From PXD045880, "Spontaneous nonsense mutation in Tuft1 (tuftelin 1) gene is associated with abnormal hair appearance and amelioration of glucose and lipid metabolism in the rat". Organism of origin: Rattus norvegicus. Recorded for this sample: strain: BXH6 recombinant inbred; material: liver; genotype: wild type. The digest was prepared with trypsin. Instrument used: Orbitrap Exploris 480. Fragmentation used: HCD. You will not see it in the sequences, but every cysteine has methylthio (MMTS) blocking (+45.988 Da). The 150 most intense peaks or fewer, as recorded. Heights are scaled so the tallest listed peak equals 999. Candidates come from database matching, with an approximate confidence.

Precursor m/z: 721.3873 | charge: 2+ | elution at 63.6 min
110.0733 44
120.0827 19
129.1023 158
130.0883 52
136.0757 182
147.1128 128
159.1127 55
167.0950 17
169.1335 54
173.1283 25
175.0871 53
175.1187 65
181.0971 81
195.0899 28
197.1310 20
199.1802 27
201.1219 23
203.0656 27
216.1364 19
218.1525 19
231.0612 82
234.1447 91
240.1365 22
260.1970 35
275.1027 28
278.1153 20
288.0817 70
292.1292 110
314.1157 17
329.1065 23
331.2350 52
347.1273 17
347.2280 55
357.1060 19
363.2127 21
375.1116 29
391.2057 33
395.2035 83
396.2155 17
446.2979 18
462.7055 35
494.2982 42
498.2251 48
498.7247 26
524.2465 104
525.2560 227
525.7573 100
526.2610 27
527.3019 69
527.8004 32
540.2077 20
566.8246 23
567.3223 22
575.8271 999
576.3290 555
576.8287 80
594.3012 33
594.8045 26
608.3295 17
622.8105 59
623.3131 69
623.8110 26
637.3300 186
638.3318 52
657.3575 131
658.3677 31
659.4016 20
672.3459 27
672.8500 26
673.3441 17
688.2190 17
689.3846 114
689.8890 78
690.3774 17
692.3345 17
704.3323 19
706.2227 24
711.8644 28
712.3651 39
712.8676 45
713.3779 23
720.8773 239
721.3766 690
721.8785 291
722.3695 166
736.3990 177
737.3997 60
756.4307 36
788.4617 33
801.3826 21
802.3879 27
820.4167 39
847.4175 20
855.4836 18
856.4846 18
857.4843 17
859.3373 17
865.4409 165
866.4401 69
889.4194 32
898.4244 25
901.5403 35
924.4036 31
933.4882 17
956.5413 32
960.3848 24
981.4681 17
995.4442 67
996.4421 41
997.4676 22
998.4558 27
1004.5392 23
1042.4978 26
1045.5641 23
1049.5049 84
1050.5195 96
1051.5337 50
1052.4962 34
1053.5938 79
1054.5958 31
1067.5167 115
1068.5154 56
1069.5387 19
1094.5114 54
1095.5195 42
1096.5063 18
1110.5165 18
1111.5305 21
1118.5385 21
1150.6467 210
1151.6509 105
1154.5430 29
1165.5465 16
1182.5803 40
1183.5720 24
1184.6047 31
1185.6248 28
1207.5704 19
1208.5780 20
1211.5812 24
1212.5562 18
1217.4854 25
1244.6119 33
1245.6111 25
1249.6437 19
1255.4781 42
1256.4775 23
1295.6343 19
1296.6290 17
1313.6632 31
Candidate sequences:
* KEDTTM(+15.99)YLLALK, probability 0.90
Intensity explained: 13%
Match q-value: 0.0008
Protein's organism: Rattus norvegicus
Precursor neutral mass: 1440.760 Da
Labelled peaks: Imm-Y (136.08), y1-H2O (129.10), y1 (147.11), prec-CH4SO++ (689.38), prec-CH4SO++ isotope (689.89), b9-NH3 (1094.51), y3 (331.24), y1-NH3 (130.09), prec-NH3++ (712.87), b9-NH3 isotope (1095.52), b10 (1182.58), prec-H2O++ (712.37), y2 (260.20), y10 (1184.60), y11 (1313.66), b8 (998.46), b2-H2O (240.14), b9 (1111.53), b11 (1295.63), b11 isotope (1296.63), b10-NH3 (1165.55)